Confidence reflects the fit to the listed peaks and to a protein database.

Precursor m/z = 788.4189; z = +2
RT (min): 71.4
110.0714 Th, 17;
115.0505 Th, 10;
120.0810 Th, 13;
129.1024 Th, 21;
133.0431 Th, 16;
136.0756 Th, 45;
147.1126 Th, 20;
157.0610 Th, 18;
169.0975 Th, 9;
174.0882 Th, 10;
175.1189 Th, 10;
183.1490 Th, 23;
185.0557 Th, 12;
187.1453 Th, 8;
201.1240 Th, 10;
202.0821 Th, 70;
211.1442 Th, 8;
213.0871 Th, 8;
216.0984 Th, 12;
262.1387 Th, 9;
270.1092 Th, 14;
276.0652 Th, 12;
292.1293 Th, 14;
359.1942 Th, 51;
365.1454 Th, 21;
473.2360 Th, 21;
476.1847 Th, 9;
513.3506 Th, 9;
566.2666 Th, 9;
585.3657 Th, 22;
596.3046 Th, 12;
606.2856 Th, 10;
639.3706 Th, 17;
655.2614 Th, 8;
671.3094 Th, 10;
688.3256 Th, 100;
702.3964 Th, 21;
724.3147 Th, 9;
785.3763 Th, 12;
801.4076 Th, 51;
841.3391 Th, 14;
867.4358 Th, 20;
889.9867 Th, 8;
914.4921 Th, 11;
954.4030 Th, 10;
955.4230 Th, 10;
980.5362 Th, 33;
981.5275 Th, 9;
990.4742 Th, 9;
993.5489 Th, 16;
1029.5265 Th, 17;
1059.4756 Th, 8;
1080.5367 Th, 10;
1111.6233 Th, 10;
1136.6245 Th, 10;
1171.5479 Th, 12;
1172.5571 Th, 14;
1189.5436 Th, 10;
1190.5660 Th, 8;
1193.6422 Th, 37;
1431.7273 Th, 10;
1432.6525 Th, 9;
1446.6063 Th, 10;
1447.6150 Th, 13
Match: GDPLGGVISN(+0.98)YLLEK (90%)
Modified residues: deamidation on N10
Chemical formula: C71H114N16O24
Intensity explained: 21%
Protein: Unconventional myosin-Ib (MYO1B, O43795)
Location: 178-192
Residues whose order the peaks leave open: G1-D2, G6-V7, S9-E14
Peak identities: y1 (147.1126), y7 (867.4358), y8 (980.5362), y10 (1136.6245), y11 (1193.6422), y13(2+) (702.3964), b3 (270.1092), b7 (596.3046), y1-H2O (129.1024), Imm-Y (136.0756)

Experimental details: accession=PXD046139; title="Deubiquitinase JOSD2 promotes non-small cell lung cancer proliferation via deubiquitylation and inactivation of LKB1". Species sampled: Homo sapiens. Recorded for this sample: material: cell lysate affinity pull-down. The proteins were cleaved with trypsin. Spectra were recorded on Q Exactive Plus using HCD fragmentation.